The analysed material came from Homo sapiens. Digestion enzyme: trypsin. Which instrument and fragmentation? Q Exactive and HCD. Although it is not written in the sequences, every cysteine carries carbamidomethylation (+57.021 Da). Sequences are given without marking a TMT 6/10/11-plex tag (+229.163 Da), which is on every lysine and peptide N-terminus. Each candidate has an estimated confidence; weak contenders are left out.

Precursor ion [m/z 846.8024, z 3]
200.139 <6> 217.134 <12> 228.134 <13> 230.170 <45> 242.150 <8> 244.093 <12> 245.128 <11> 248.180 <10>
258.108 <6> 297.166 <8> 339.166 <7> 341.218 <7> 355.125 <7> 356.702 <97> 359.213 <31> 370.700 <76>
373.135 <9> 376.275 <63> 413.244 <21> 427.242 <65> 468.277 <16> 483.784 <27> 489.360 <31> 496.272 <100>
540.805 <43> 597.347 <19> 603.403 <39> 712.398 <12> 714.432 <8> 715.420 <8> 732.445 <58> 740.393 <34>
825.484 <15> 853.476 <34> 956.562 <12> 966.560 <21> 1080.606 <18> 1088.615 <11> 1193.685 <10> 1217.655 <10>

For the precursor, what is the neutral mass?
2537.385 Da. Working: subtract the proton mass 1.00728 from the m/z, then multiply by 3.

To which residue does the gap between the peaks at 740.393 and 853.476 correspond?
The gap comes to 113.083. The residue that fits is leucine or isoleucine (L/I), residue mass 113.084.

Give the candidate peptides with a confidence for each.
  EHPFILNLQEDQIENLK - 0.99

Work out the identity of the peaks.
int. LN-CO (200.139), int. PF-CO (217.134), int. LN (228.134), tag ion (230.170), int. LQ (242.150), int. DQ (244.093), int. PF (245.128), int. QE (258.108), b3++ (297.166), int. ILN (341.218), int. QED-H2O (355.125), b1+ (359.213), b4++ (370.700), int. QED (373.135), y1+ (376.275), b5++ (427.242), a2+ (468.277), b6++ (483.784), y2+ (489.360), b2+ (496.272), b7++ (540.805), b8++ (597.347), y3+ (603.403), a4+ (712.398), y4-H2O+ (714.432), y4-NH3+ (715.420), y4+ (732.445), b4+ (740.393), a5+ (825.484), b5+ (853.476), y6-NH3+ (956.562), b6+ (966.560), b7+ (1080.606), y7+ (1088.615), b8+ (1193.685), y8+ (1217.655)

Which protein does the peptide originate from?
Probable ATP-dependent RNA helicase DDX59 (DDX59, Q5T1V6), residues 170 to 186.

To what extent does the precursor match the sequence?
The theoretical m/z is 846.8038, which gives an error of -1.6 ppm.

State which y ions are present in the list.
y1, y2, y3, y4, y7 and y8.